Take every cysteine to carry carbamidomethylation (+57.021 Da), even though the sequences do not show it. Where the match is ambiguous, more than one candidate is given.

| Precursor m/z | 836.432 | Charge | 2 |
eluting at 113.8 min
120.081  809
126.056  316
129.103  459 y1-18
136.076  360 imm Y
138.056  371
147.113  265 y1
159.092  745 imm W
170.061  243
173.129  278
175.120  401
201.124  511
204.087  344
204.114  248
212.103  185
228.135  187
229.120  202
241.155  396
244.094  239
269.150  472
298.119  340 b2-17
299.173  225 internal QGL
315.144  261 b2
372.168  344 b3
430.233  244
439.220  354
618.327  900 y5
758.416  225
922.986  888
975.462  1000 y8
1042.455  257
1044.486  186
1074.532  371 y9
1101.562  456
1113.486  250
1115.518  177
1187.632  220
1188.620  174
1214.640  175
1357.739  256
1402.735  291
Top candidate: WQGLIVPEMPPYNK (prob. 90%)
Molecular formula: C79H118N18O20S; Calculated mass: 1670.8490 Da; Backbone bonds with an ion: 6 of 13; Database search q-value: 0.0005; Protein match: E2 ubiquitin-conjugating enzyme (NEMVEDRAFT_v1g235862, A7SRR4); Neutral mass: 1670.849 Da; Specificity: one end was not made by the enzyme; Order not fixed by the main ion series: W1-Q2, P7-M9, P10-N13

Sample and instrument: Sample source (organism): Nematostella vectensis. Three female polyps per tube frozen in liquid nitrogen, lysed in 8 M urea/400 mM ammonium bicarbonate, centrifuged, BCA assay; 10 µg protein analysed by LC-MS/MS on Q Exactive Plus, label-free quantification, technical triplicates. Conditions of this sample: material: whole polyps (3 females pooled); strain: North Carolina population; treatment: control (20 °C, normal conditions). The proteins had been digested by trypsin. Peptides were fragmented with HCD.